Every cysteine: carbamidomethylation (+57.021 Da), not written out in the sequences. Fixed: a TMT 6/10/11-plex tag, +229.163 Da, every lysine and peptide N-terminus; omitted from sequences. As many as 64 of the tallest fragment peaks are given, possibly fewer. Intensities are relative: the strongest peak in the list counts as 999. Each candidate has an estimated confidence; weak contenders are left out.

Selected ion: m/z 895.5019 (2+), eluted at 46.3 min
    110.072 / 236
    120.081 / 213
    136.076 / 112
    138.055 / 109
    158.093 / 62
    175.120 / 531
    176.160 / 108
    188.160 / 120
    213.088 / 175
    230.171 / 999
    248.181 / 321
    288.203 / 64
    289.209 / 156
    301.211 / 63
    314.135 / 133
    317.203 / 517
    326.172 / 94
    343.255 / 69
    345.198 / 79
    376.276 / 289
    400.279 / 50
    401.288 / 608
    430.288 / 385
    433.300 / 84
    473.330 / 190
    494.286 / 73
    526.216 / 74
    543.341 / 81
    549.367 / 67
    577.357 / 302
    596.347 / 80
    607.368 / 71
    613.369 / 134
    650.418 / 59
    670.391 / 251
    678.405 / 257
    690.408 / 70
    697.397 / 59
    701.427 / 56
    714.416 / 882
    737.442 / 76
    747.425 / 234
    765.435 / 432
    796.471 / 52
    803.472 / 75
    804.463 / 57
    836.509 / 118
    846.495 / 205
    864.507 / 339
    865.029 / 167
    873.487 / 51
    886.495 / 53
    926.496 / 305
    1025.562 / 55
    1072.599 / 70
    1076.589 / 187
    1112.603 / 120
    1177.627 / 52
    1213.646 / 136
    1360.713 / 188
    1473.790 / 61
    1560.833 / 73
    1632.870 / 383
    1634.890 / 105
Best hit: SIFTSVPDTPDLLR - secure
Monoisotopic mass: 1788.9825 Da
Explained intensity: 70%
Cleavages seen: 11 of 13
Source protein: Nebulin (NEB, P20929)
Protein positions: 6871-6884
Organism: Homo sapiens
Stretches of unproven order: P7-D8, P10-D11
Peak annotations: imm(F) at 120.081, y1-NH3+ at 158.093, y1+ at 175.120, int(PD) at 213.088, whole tag at 230.171, y2+ at 288.203, a1+ at 289.209, int(PDT) at 314.135, b1+ at 317.203, int(PDL) at 326.172, y3+ at 401.288, b2+ at 430.288, int(PDTPD) at 526.216, a3+ at 549.367, b3+ at 577.357, y5-NH3+ at 596.347, y5+ at 613.369, b4+ at 678.405, y6-NH3+ at 697.397, y6+ at 714.416, a5+ at 737.442, b5-H2O+ at 747.425, b5+ at 765.435, a6+ at 836.509, b6-H2O+ at 846.495, b6+ at 864.507, p-H2O++ at 886.495, y8+ at 926.496, y9+ at 1025.562, b8+ at 1076.589, y10+ at 1112.603, b9+ at 1177.627, y11+ at 1213.646, y12+ at 1360.713, y13+ at 1473.790

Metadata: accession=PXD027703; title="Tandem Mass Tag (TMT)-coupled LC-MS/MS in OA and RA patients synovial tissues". Sample organism: Homo sapiens. The sample: run type: fraction series; material: synovial tissue; mixed groups: rheumatoid arthritis pools and osteoarthritis pools; extract: high pH reversed-phase peptide fraction. Digestion of the proteins employed trypsin. Mass spectrometer: Q Exactive. Fragmentation method: HCD.